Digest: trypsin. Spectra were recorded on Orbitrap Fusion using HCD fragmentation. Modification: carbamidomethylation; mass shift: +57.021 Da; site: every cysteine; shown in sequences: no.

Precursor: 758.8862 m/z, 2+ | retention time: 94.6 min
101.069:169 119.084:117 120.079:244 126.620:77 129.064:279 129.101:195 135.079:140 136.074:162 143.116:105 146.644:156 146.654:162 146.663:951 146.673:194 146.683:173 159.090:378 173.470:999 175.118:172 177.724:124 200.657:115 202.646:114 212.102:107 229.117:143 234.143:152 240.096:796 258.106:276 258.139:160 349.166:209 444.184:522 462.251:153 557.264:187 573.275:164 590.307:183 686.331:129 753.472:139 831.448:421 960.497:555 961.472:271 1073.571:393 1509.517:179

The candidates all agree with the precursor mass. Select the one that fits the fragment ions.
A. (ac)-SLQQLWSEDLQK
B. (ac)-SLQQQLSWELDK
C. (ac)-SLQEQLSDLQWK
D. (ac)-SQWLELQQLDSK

Candidate D. The b and y ion matches total 0 for A, 0 for B, 0 for C and 10 for D.

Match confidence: 99%
Annotation: 240.096 [b2-H2O], 960.497 [y8], 444.184 [b3], 831.448 [y7], 1073.571 [y9], 159.090 [imm(W)], 258.106 [b2], 349.166 [y3], 129.101 [y1-H2O], 557.264 [b4], 590.307 [y5], 101.069 [imm(Q)], 573.275 [y5-NH3], 462.251 [y4], 234.143 [y2], 229.117 [LD internal]